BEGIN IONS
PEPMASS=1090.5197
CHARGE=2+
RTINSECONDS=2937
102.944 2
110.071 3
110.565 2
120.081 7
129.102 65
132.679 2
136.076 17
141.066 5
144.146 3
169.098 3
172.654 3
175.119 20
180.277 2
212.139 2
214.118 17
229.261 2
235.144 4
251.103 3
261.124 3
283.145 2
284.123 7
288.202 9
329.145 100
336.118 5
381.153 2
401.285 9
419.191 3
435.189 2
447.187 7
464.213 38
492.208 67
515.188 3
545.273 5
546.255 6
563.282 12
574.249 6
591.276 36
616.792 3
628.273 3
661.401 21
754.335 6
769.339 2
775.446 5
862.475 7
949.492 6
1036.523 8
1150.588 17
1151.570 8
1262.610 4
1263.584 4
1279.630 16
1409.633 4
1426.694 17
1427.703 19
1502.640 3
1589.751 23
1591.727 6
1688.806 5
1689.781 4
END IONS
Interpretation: (cam)-VGDYVYFENSSSNPYLIR [75%]; else anything else [25%]
Fragment annotation: 120.081 (imm(F)), 129.102 (a1), 136.076 (imm(Y)), 175.119 (y1), 214.118 (b2), 261.124 (int(PY)), 288.202 (y2), 329.145 (b3), 336.118 (int(GDY)), 401.285 (y3), 435.189 (int(GDYV)), 464.213 (a4), 492.208 (b4), 563.282 (a5), 591.276 (b5), 661.401 (y5), 754.335 (b6), 775.446 (y6), 862.475 (y7), 1150.588 (y10), 1262.610 (y11-NH3), 1279.630 (y11), 1426.694 (y12), 1427.703 (y12 13C), 1589.751 (y13), 1688.806 (y14)

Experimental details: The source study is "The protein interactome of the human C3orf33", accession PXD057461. Origin (species): Homo sapiens. Conditions of this sample: strain: U2OS; material: cells; genotype: stable expression of 3xFlag-tagged C3orf33; treatment: anti-Flag affinity purification; medium: DMEM high glucose with 10% FBS; extract: anti-Flag bead eluate (3xFlag peptide competition). The digestion used trypsin. The experiment used Q Exactive as its mass spectrometer.